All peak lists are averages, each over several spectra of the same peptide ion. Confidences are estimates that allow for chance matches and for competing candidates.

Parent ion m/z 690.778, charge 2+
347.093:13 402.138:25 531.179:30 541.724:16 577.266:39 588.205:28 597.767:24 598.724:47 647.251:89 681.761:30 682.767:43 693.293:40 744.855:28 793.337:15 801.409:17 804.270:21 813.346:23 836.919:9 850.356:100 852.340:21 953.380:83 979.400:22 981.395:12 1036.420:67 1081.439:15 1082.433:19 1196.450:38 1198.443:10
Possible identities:
1. SPC[+57.0215]GEGTN[+0.9840]TWDR (very strong)
Molecular formula: C55H81N17O23S
Intensity explained: 61%
Backbone bonds with an ion: 7 of 11
Residues the ladder does not order: T7-N8, T9-R12
Ions assigned:
ion	m/z
int C[+57.0215]GE	347.093
b4+	402.138
b5+	531.179
y4+	577.266
b6+	588.205
y10++	598.724
y11++	647.251
parent-H2O++	681.761
y6+	793.337
b8+	804.270
y7+	850.356
y8+	979.400
y9+	1036.420
y10+	1196.450

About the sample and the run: The sample originates from Zea mays. Fragmentation technique: CID.